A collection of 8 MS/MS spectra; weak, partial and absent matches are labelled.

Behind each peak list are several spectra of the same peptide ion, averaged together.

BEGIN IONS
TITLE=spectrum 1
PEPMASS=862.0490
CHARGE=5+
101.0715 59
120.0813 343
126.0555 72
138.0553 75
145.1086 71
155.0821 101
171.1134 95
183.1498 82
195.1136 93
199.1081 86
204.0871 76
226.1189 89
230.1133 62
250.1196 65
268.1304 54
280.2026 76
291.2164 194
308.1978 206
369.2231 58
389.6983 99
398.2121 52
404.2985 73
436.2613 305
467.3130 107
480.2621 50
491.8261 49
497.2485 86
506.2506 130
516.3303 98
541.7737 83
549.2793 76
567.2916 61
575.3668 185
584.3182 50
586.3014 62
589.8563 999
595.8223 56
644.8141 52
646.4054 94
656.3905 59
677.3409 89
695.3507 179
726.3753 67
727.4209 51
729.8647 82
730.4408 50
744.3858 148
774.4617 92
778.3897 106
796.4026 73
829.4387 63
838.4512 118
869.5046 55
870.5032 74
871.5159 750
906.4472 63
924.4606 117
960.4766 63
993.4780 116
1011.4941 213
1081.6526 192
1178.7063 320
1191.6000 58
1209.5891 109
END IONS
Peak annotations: 101.07 [imm(Q)] | 120.08 [imm(F)] | 145.11 [tag ion] | 155.08 [internal PG] | 171.11 [internal LG] | 195.11 [internal PP] | 199.11 [internal PT] | 226.12 [internal PGA] | 230.11 [internal QT] | 291.22 [y1] | 308.20 [internal PPL] | 404.30 [y2] | 436.26 [y8^2] | 467.31 [internal PPK(+144.10)] | 480.26 [b3] | 549.28 [b4-H2O] | 567.29 [b4] | 575.37 [y4] | 589.86 [y11^2] | 646.41 [y5] | 677.34 [b5-H2O] | 695.35 [b5] | 774.46 [y7] | 778.39 [b6-H2O] | 796.40 [b6] | 829.44 [b13-H2O^2] | 838.45 [b13^2] | 871.52 [y8] | 906.45 [b7-H2O] | 924.46 [b7] | 993.48 [b8-H2O] | 1011.49 [b8] | 1081.65 [y10] | 1178.71 [y11] | 1209.59 [b10]
Assignment: (+144.10)-FTSSQTQSPTPPK(+144.10)PPS(+79.97)PSFELGLSNFPPLPGAAGNLK(+144.10)
ID confidence: tentative, 55%
Other candidates: (+144.10)-FTSSQTQSPTPPK(+144.10)PPSPSFELGLS(+79.97)NFPPLPGAAGNLK(+144.10), speculative, 15%; (+144.10)-FTSSQTQSPTPPK(+144.10)PPSPS(+79.97)FELGLSNFPPLPGAAGNLK(+144.10), speculative, 15%; (+144.10)-FTSSQTQSPT(+79.97)PPK(+144.10)PPSPSFELGLSNFPPLPGAAGNLK(+144.10), speculative, 5%

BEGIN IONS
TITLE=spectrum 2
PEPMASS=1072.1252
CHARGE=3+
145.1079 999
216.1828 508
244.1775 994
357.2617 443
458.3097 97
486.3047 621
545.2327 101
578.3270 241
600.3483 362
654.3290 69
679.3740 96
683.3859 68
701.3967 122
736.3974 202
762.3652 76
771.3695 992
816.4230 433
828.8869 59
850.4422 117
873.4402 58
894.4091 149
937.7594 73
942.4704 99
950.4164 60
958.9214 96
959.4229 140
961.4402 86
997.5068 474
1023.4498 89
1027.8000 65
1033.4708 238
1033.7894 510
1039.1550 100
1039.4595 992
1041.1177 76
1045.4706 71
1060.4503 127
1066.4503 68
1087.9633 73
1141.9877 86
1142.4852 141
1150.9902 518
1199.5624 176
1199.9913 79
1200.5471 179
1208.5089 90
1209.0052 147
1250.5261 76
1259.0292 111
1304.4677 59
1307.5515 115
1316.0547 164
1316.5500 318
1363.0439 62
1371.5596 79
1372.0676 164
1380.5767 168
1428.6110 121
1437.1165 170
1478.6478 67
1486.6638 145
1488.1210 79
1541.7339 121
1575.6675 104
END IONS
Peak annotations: 145.11 [tag ion] | 216.18 [a1] | 244.18 [b1] | 357.26 [b2] | 458.31 [a3] | 486.30 [b3] | 578.33 [y4] | 600.35 [b4] | 679.37 [y5] | 683.39 [b5-H2O] | 701.40 [b5] | 736.40 [y6] | 762.37 [y13-H2O^2] | 771.37 [y13^2] | 816.42 [b6] | 828.89 [y14^2] | 850.44 [y7] | 873.44 [b7] | 894.41 [y15^2] | 942.47 [b8-H3PO4] | 950.42 [y16-NH3^2] | 958.92 [y16^2] | 959.42 [b16-H3PO4^2] | 997.51 [y8] | 1023.45 [y17^2] | 1039.46 [parent-H3PO4^3] | 1060.45 [b18-H3PO4^2] | 1066.45 [parent-NH3^3] | 1087.96 [y18^2] | 1150.99 [y20-H3PO4^2] | 1199.56 [y10] | 1199.99 [y20^2] | 1200.55 [b10-H3PO4] | 1208.51 [y21-H3PO4^2] | 1209.01 [y21-H3PO4^2 M+1] | 1259.03 [y22-H3PO4^2] | 1316.05 [y23-H3PO4^2] | 1316.55 [y23-H3PO4^2 M+1] | 1380.58 [y24-H3PO4^2] | 1437.12 [y25-H3PO4^2] | 1541.73 [y13] | 1575.67 [b13-H3PO4]
Assignment: (+144.10)-VIENTDGS(+79.97)EEEMDARDSDFNGTK(+144.10)ASE
ID confidence: firm, 99%
Other candidates: -
Calculated monoisotopic mass: 3213.3537 Da

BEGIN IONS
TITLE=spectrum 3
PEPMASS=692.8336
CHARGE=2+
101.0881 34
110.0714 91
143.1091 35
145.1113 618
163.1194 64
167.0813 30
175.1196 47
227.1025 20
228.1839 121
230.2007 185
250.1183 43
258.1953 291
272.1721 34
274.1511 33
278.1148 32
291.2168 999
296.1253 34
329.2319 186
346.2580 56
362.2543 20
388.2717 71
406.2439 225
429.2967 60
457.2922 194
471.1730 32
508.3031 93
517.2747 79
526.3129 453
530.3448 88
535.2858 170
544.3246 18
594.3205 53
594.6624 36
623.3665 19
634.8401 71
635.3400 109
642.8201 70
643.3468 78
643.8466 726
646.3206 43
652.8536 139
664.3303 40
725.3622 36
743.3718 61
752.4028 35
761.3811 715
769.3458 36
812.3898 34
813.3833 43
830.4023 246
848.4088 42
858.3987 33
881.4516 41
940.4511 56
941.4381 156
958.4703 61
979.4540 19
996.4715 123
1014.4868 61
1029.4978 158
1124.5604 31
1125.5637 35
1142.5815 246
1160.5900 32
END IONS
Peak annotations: 145.11 [tag ion] | 227.10 [internal PE] | 230.20 [a1] | 258.20 [b1] | 291.22 [y1] | 329.23 [b2] | 406.24 [y2] | 429.30 [a3] | 457.29 [b3] | 471.17 [internal PEED] | 517.27 [y3-H2O] | 526.31 [b4-H3PO4] | 535.29 [y3] | 623.37 [b5-H3PO4] | 643.85 [parent-H3PO4^2] | 646.32 [y4-H2O] | 664.33 [y4] | 743.37 [y5-H2O] | 752.40 [b6-H3PO4] | 761.38 [y5] | 830.40 [y6-H3PO4] | 881.45 [b7-H3PO4] | 958.47 [y7-H3PO4] | 996.47 [b8-H3PO4] | 1029.50 [y8-H3PO4]
Assignment: (+144.10)-LAQS(+79.97)PEEDK(+144.10)
ID confidence: firm, 99%
Other candidates: -
Calculated monoisotopic mass: 1383.6527 Da

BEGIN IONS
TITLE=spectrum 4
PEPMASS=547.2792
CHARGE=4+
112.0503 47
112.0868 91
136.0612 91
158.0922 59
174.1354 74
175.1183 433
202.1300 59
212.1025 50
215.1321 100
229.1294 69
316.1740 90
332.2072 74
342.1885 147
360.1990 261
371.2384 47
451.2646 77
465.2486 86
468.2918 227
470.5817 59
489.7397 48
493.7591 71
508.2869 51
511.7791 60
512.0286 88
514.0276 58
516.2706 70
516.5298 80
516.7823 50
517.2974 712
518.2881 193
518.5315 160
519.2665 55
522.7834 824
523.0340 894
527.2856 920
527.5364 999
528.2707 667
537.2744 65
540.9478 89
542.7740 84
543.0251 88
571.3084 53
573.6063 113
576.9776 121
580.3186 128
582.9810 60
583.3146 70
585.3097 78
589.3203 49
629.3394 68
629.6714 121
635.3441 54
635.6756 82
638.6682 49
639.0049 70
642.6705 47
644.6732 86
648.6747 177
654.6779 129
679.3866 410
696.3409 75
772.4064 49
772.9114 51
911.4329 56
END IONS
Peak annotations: 112.09 [imm(R-NH3)] | 158.09 [y1-NH3] | 174.14 [a1] | 175.12 [y1] | 202.13 [b1] | 212.10 [internal PN] | 332.21 [a3] | 342.19 [b3-H2O] | 360.20 [b3] | 371.24 [y3] | 451.26 [y4-NH3] | 465.25 [b9^2] | 468.29 [y4] | 493.76 [b10^2] | 508.29 [y9-H2O^2] | 517.30 [y9^2] | 522.78 [parent-H3PO4^4] | 523.03 [parent-H3PO4^4 M+1] | 542.77 [parent-H2O^4] | 543.03 [parent-NH3^4] | 573.61 [b16^3] | 580.32 [y11-H3PO4^2] | 585.31 [b6] | 679.39 [y6]
Assignment: (+144.10)-GGTPAGSTRGS(+79.97)PTRPNPPVR
ID confidence: good, 85%
Other candidates: (+144.10)-GGTPAGSTRGSPT(+79.97)RPNPPVR, speculative, 10%
Calculated monoisotopic mass: 2185.0875 Da

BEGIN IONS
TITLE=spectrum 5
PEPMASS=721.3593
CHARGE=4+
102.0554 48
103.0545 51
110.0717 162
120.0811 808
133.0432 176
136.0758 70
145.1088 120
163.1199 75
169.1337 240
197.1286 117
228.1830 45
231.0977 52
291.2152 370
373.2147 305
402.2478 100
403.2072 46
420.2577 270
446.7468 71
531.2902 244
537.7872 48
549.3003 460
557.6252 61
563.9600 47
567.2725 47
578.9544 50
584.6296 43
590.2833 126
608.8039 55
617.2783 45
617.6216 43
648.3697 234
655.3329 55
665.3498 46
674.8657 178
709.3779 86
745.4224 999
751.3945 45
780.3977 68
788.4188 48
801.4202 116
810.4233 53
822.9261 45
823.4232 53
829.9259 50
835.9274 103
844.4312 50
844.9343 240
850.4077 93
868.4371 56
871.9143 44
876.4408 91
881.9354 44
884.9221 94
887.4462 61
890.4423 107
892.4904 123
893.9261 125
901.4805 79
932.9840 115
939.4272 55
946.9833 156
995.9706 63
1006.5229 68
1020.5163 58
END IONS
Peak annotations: 102.06 [imm(E)] | 120.08 [imm(F)] | 133.04 [imm(C(cam))] | 145.11 [tag ion] | 169.13 [internal PV-CO] | 197.13 [internal PV] | 291.22 [y1] | 373.21 [y5^2] | 402.25 [y2-H2O] | 420.26 [y2] | 446.75 [y6^2] | 531.29 [y3-H2O] | 549.30 [y3] | 617.28 [y20^4] | 648.37 [y4] | 674.87 [b10^2] | 709.38 [b11-H3PO4^2] | 745.42 [y5] | 810.42 [b13-H3PO4^2] | 850.41 [b13-H2O^2] | 890.44 [b14-H3PO4^2] | 892.49 [y6] | 939.43 [b14^2] | 946.98 [b15-H3PO4^2] | 995.97 [b15^2] | 1020.52 [b16-H3PO4^2]
Assignment: (+144.10)-K(+144.10)GSC(+57.02)GLSRVDS(+79.97)TTC(+57.02)LFPVEEK(+144.10)
ID confidence: fair, 80%
Other candidates: (+144.10)-K(+144.10)GSC(+57.02)GLSRVDST(+79.97)TC(+57.02)LFPVEEK(+144.10), speculative, 5%

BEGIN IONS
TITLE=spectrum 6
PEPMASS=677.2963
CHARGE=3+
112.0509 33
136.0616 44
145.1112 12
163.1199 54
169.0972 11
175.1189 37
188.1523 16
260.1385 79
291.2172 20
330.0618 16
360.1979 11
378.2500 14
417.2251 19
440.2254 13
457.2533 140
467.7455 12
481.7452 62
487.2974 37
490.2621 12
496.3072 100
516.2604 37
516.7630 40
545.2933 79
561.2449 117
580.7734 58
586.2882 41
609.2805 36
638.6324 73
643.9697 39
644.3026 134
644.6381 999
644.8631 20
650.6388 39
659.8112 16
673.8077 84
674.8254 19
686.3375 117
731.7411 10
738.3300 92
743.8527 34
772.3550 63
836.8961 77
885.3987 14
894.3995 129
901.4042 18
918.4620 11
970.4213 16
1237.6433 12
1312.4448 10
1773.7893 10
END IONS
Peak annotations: 145.11 [tag ion] | 169.10 [internal PA] | 175.12 [y1] | 260.14 [b1] | 360.20 [y4] | 417.23 [b4^2] | 440.23 [y5-NH3] | 457.25 [y5] | 481.75 [b5^2] | 516.26 [b6-H3PO4^2] | 516.76 [b6-H3PO4^2 M+1] | 561.24 [b3] | 580.77 [b7-H3PO4^2] | 586.29 [y6] | 609.28 [b8-H3PO4^2] | 644.64 [parent-H3PO4^3] | 673.81 [b9-H3PO4^2] | 686.34 [y12-H3PO4^2] | 738.33 [b10-H3PO4^2] | 743.85 [y13-H3PO4^2] | 772.36 [y8] | 836.90 [y14-H3PO4^2] | 901.40 [y9] | 970.42 [y10-H3PO4]
Assignment: (+144.10)-DWDK(+144.10)ES(+79.97)EGEEPAGGR
ID confidence: firm, 99%
Other candidates: -
Calculated monoisotopic mass: 2028.8670 Da

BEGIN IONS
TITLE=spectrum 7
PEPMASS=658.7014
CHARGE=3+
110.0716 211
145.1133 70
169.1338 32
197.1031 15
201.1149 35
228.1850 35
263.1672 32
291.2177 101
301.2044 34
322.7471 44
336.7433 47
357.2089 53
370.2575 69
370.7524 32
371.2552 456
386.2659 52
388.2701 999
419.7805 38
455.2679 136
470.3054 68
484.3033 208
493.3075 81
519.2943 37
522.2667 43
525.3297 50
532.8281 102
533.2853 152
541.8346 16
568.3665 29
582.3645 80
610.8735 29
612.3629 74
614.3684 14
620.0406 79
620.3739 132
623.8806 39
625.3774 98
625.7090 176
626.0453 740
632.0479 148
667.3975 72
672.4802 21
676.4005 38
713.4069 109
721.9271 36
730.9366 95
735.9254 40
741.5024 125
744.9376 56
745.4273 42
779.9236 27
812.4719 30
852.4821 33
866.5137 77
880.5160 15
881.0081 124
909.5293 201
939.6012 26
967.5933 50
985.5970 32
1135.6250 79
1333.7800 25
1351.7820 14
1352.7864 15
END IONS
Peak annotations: 110.07 [imm(H)] | 145.11 [tag ion] | 263.17 [y3^2] | 291.22 [y1] | 301.20 [b1] | 336.74 [b3^2] | 357.21 [y5^2] | 370.26 [y2-H2O] | 388.27 [y2] | 419.78 [b5-H3PO4^2] | 455.27 [y7^2] | 484.30 [b6-H3PO4^2] | 522.27 [internal PVTSH] | 525.33 [y3] | 532.83 [b7-H3PO4^2] | 533.29 [b6^2] | 582.36 [b8-H3PO4^2] | 612.36 [y4] | 626.05 [parent-H3PO4^3] | 672.48 [b3] | 676.40 [b10-H3PO4^2] | 713.41 [y5] | 741.50 [b4-H3PO4] | 744.94 [b11-H3PO4^2] | 745.43 [b11-H3PO4^2 M+1] | 812.47 [y6] | 909.53 [y7] | 967.59 [b6-H3PO4] | 1135.63 [y9] | 1351.78 [b10-H3PO4] | 1352.79 [b10-H3PO4 M+1]
Assignment: (+144.10)-RVK(+144.10)S(+79.97)PEPVTSHPK(+144.10)
ID confidence: firm, 99%
Other candidates: -
Calculated monoisotopic mass: 1973.0825 Da

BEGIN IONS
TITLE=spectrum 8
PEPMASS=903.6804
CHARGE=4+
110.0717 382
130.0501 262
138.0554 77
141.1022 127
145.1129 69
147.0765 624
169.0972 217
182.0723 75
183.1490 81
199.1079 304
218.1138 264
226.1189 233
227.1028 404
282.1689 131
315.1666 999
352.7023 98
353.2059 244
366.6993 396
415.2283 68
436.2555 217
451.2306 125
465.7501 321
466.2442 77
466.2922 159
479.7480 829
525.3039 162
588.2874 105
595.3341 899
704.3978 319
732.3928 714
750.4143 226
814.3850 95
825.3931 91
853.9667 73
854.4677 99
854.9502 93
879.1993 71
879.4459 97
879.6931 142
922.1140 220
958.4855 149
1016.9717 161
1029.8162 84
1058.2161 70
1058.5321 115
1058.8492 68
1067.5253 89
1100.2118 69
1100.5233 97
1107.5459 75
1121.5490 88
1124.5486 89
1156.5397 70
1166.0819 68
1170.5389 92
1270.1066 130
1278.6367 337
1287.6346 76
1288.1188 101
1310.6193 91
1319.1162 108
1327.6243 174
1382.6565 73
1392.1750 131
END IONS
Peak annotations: 110.07 [imm(H)] | 130.05 [y1-NH3] | 141.10 [internal PA-CO] | 145.11 [tag ion] | 147.08 [y1] | 169.10 [internal PA] | 199.11 [internal PE-CO] | 218.11 [y2] | 226.12 [internal PQ] | 227.10 [internal PE] | 282.17 [b1] | 315.17 [y3] | 353.21 [b2] | 366.70 [b5^2] | 415.23 [b6^2] | 436.26 [internal PQPI] | 451.23 [internal ALEH] | 466.29 [b3] | 479.75 [b7^2] | 525.30 [y5] | 595.33 [b4] | 704.40 [a5] | 732.39 [b5] | 750.41 [y7] | 958.49 [b7] | 1029.82 [b26^3] | 1278.64 [y24-H3PO4^2] | 1319.12 [y24-NH3^2] | 1327.62 [y24^2] | 1382.66 [b11-H2O]
Assignment: (+144.10)-HALEHPEPESEQNGLERPGSGRET(+79.97)PQPIPAQ
ID confidence: speculative, 35%
Other candidates: (+144.10)-HALEHPEPES(+79.97)EQNGLERPGSGRETPQPIPAQ, speculative, 30%; (+144.10)-HALEHPEPESEQNGLERPGS(+79.97)GRETPQPIPAQ, speculative, 25%

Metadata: The material is from Mus musculus. Fragmentation = HCD.